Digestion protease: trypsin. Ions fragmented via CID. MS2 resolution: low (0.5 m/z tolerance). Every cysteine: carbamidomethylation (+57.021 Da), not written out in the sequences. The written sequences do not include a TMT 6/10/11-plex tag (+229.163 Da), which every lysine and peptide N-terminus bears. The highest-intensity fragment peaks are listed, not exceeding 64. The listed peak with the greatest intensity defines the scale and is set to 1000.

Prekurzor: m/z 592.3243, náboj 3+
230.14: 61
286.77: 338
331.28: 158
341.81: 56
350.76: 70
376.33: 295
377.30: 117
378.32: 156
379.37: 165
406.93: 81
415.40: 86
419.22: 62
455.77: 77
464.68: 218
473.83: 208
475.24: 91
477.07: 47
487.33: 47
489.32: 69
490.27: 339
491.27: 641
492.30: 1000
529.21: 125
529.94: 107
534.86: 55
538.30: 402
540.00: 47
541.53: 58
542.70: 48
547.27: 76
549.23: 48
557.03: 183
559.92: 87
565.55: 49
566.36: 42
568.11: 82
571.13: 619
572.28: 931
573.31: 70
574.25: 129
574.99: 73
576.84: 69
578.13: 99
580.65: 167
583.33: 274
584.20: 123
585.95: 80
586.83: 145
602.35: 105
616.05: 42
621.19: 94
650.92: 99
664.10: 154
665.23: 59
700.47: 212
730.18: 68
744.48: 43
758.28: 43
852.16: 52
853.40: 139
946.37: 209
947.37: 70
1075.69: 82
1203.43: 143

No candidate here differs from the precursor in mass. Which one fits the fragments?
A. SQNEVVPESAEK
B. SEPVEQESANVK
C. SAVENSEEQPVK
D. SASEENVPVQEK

SAVENSEEQPVK (C).

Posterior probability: 0.99
Peaks accounted for:
286.77 y3++
350.76 y4++
376.33 y1
415.40 y5++
464.68 b7-H2O++
473.83 b7++
475.24 y2
487.33 b3
529.21 b8-H2O++
538.30 b8++
572.28 y3
573.31 y3 iso1
580.65 y8++
602.35 b9++
650.92 b10++
700.47 y4 or b11++
946.37 b7
947.37 b7 iso1
1203.43 b9